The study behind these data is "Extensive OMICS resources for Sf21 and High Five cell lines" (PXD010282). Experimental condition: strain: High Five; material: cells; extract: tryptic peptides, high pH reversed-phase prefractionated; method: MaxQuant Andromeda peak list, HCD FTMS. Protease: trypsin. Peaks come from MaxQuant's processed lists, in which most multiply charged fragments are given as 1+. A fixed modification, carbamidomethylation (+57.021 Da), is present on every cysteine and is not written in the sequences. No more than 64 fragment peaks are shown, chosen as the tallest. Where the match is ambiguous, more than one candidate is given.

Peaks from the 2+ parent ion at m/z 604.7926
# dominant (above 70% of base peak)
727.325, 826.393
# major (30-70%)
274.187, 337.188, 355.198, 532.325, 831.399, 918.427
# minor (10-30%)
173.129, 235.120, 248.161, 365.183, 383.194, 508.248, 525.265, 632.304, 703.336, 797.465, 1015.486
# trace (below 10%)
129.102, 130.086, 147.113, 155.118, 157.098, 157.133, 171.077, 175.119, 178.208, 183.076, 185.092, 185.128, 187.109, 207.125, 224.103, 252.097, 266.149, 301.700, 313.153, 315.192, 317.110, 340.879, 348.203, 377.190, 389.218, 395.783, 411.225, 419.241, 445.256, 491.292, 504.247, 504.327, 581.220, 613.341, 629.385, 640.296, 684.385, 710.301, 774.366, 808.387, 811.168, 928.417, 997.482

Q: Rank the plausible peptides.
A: (pyro)-QASIVSDNYTK [99%]

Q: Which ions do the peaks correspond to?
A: 129.10 y1-H2O+, 130.09 y1-NH3+, 147.11 y1+, 183.08 b2+, 248.16 y2+, 252.10 b3-H2O+, 317.11 int SDN, 355.20 a4+, 365.18 b4-H2O+, 383.19 b4+, 411.23 y3+, 508.25 y4-NH3+, 525.27 y4+, 640.30 y5+, 710.30 y6-NH3+, 727.33 y6+, 808.39 y7-H2O+, 826.39 y7+

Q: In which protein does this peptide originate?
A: Protein zwilch (LOC113496621, A0A7E5VTM9, Trichoplusia ni), residues 45 to 55.

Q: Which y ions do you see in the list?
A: y1, y2, y3, y4, y5, y6 and y7.

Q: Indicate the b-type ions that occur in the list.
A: b2 and b4.

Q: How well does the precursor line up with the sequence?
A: Using the theoretical m/z of 604.7933, one obtains an error of -1.2 ppm.